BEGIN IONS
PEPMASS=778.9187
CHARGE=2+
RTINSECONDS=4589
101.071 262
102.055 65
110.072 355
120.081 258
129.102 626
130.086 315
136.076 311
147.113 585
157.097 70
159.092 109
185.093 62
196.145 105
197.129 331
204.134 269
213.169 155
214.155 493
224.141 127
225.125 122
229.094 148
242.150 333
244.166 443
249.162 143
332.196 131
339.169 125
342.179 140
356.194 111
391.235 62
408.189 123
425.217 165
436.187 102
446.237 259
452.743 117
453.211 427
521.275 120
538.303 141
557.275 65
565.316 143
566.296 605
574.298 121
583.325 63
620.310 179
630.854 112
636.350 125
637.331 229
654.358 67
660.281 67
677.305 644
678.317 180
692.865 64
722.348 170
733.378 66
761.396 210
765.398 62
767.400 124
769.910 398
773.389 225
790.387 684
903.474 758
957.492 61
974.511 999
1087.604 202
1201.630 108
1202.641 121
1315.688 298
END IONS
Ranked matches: {"QLNNLALLCQNQGK": "secure, 99%"}
Modified residues: none | Formula: C65H113N21O21S | Calculated mass: 1555.8141 Da | Error: +5.6 ppm | Share of listed intensity explained: 69% | Bond coverage: 12 of 13 | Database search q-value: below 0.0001 | Order taken from the database: Q1-L2
Fragment matches: y9+ (974.511); y8+ (903.474); y7+ (790.387); y6+ (677.305); y1-H2O+ (129.102); b5-NH3+ (566.296); y1+ (147.113); a2+ (214.155); b4-NH3+ (453.211); p-H2O++ (769.910); b2+ (242.150); y1-NH3+ (130.086); y12+ (1315.688); y2+ (204.134); a1+ (101.071); y4+ (446.237); b6-NH3+ (637.331); y10+ (1087.604); internal NN (229.094); b5-H2O+ (565.316); internal LNN (342.179); y3+ (332.196); b2-H2O+ (224.141); b6-H2O+ (636.350); b3-NH3+ (339.169); b2-NH3+ (225.125); y11+ iso1 (1202.641); y5+ (574.298); b3+ (356.194); y11+ (1201.630); y6-NH3+ (660.281); b6+ (654.358); y5-NH3+ (557.275); b5+ (583.325); y9-NH3+ (957.492)

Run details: Organism(s): Mus musculus. Recorded for this sample: strain: C57BL/10J; extract: SDS lysate, MED FASP LysC and trypsin digest. Enzymatic digestion was performed using trypsin. Fragment spectra were generated by HCD and measured on Q Exactive HF.